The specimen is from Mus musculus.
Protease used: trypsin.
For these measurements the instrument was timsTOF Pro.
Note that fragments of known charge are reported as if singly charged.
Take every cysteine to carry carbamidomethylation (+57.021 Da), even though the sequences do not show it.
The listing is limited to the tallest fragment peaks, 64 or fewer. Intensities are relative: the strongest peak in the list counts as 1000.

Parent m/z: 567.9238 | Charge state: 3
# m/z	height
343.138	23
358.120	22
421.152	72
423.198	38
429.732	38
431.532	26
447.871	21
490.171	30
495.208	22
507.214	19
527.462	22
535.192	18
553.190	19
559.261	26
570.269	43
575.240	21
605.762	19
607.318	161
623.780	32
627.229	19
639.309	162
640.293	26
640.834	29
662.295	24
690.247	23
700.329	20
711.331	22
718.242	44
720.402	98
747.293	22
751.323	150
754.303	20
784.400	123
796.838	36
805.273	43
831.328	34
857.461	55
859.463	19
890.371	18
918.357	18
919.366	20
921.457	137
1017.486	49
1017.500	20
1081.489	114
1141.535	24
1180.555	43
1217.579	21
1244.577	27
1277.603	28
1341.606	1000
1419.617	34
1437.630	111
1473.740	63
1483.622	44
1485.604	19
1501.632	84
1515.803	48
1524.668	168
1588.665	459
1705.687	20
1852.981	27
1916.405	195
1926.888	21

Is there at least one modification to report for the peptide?
Yes, list oxidation on M12.

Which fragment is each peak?
423.198 y3 +TM(ox)R, 570.269 y4 +F, 784.400 y6 +IT, 921.457 y7 +H, 1081.489 y8 +C, 1341.606 y10 +PY, 447.871 y10+++, 1501.632 y11 +C, 751.323 y11++, 1588.665 y12 +S, 918.357 b7, 607.318 y5-CH4SO, 720.402 y6-CH4SO, 857.461 y7-CH4SO, 1017.486 y8-CH4SO, 1180.555 y9-CH4SO, 1277.603 y10-CH4SO, 662.295 y10-H2O++, 1437.630 y11-CH4SO, 1483.622 y11-H2O, 1524.668 y12-CH4SO, 507.214 b8-H2O++, 421.152 CPY internal, 919.366 b7 iso1

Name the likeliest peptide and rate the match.
ISCPYCHITFTM(ox)R
Est. probability: 99%